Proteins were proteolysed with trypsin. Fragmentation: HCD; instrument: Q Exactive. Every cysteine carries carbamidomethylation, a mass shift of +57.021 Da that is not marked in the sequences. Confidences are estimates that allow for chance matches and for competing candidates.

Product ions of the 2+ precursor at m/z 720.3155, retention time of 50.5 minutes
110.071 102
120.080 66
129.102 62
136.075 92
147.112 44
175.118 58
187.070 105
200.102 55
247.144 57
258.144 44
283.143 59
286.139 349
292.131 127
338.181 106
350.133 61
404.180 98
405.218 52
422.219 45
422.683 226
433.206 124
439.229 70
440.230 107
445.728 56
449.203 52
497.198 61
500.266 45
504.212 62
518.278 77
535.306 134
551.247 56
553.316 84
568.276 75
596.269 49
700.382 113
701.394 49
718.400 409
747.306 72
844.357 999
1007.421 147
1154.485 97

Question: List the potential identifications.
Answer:
* GEVFYPGPECER (99%)

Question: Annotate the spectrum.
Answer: 175.12: y1 +R, 747.31: y6, 844.36: y7 +P, 422.68: y7 2+, 1007.42: y8 +Y, 504.21: y8 2+, 1154.49: y9 +F, 187.07: b2 +GE, 286.14: b3 +V, 433.21: b4 +F, 596.27: b5 +Y, 258.14: a3, 568.28: a5, 247.14: internal VF, 120.08: imm(F), 136.08: imm(Y)

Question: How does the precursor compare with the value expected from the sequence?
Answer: Error -1.6 ppm vs. calculated m/z 720.3166.